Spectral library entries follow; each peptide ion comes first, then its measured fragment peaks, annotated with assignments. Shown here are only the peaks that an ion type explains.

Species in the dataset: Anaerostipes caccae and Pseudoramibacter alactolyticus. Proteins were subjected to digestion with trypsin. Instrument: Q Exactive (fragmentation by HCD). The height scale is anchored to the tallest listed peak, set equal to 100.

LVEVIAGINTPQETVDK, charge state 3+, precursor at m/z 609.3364
129.10 Th, 10 (y1-18)
147.11 Th, 7 (y1)
185.17 Th, 71 (a2)
201.12 Th, 15 (TV internal)
213.16 Th, 39 (b2)
216.10 Th, 7 (NT internal)
226.12 Th, 11 (PQ internal)
229.12 Th, 22 (VE internal)
242.15 Th, 11 (IAG internal)
262.14 Th, 13 (y2)
324.19 Th, 7 (b3-18)
328.19 Th, 8 (VEV internal)
342.20 Th, 34 (b3)
355.16 Th, 12 (PQE internal)
408.71 Th, 39 (y7^2+)
441.27 Th, 18 (b4)
456.21 Th, 8 (TPQE internal)
462.26 Th, 12 (y4)
507.25 Th, 11 (y9-18^2+)
554.36 Th, 6 (b5)
591.30 Th, 13 (y5)
670.30 Th, 10 (PQETVD internal)
682.41 Th, 14 (b7)
702.34 Th, 6 (y6-17)
719.36 Th, 11 (y6)
798.42 Th, 7 (y15-18^2+)
816.41 Th, 100 (y7)
917.46 Th, 16 (y8)
1013.49 Th, 24 (y9-18)
1031.50 Th, 21 (y9)
1183.59 Th, 9 (y11-18)
1201.61 Th, 9 (y11)
1254.64 Th, 9 (y12-18)
1255.64 Th, 10 (y12-18 isotope)
Confidence: 99%

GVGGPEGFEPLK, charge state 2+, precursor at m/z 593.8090
84.05 Th, 5 (imm E-18)
84.08 Th, 14 (imm K-17)
86.10 Th, 54 (imm L/I)
120.08 Th, 9 (imm F)
127.09 Th, 7 (GP-28 internal)
129.10 Th, 100 (a2)
130.09 Th, 7 (y1-17)
147.11 Th, 20 (y1)
155.08 Th, 8 (GP internal)
157.10 Th, 27 (b2)
199.11 Th, 7 (PE-28 internal)
212.10 Th, 5 (GGP internal)
214.12 Th, 6 (b3)
227.10 Th, 10 (PE internal)
243.15 Th, 6 (a4)
260.20 Th, 5 (y2)
271.14 Th, 5 (b4)
357.25 Th, 34 (y3)
449.74 Th, 5 (y8-18^2+)
458.74 Th, 30 (y8^2+)
633.36 Th, 5 (y5)
690.38 Th, 27 (y6)
819.42 Th, 12 (y7)
916.47 Th, 21 (y8)
1030.52 Th, 37 (y10)
Confidence: 99%

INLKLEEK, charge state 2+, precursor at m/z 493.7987
84.08 Th, 24 (imm K-17)
86.10 Th, 100 (imm L/I)
102.06 Th, 5 (imm E)
129.10 Th, 28 (y1-18)
130.09 Th, 12 (y1-17)
147.11 Th, 16 (y1)
200.14 Th, 8 (a2)
211.11 Th, 4 (b2-17)
228.13 Th, 24 (b2)
258.15 Th, 8 (y2-18)
276.16 Th, 7 (y2)
387.19 Th, 4 (y3-18)
405.20 Th, 6 (y3)
437.25 Th, 9 (y7^2+)
518.29 Th, 10 (y4)
646.38 Th, 10 (y5)
759.46 Th, 13 (y6)
873.51 Th, 10 (y7)
Confidence: 99%

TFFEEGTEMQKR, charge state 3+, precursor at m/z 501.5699
120.08 Th, 81 (imm F)
131.08 Th, 3 (GT-28 internal)
159.08 Th, 3 (GT internal)
175.12 Th, 17 (y1)
221.13 Th, 100 (a2)
241.08 Th, 3 (EE-18 internal)
249.12 Th, 45 (b2)
259.09 Th, 3 (EE internal)
267.15 Th, 7 (FF-28 internal)
277.12 Th, 21 (FE internal)
295.14 Th, 4 (FF internal)
303.21 Th, 4 (y2)
425.21 Th, 7 (y7^2+)
431.27 Th, 6 (y3)
480.73 Th, 8 (y8-18^2+)
489.73 Th, 6 (y8^2+)
545.25 Th, 12 (y9-18^2+)
554.26 Th, 8 (y9^2+)
562.31 Th, 13 (y4)
627.79 Th, 14 (y10^2+)
691.35 Th, 13 (y5)
792.39 Th, 6 (y6)
849.42 Th, 24 (y7)
960.44 Th, 6 (y8-18)
978.47 Th, 32 (y8)
1107.51 Th, 8 (y9)
Confidence: 99%

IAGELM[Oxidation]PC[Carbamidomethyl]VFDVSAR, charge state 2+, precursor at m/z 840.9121
157.13 Th, 6 (a2)
175.12 Th, 6 (y1)
185.13 Th, 7 (b2)
242.15 Th, 6 (b3)
300.16 Th, 8 (GEL internal)
333.19 Th, 6 (y3)
343.20 Th, 6 (a4)
371.19 Th, 10 (b4)
432.26 Th, 16 (y4)
547.28 Th, 7 (y5)
793.42 Th, 6 (y7)
808.91 Th, 10 (precursor-64^2+)
809.41 Th, 11 (precursor-64^2+ isotope)
1050.50 Th, 100 (y9)
1133.54 Th, 15 (y10-64)
1197.54 Th, 21 (y10)
Confidence: 99%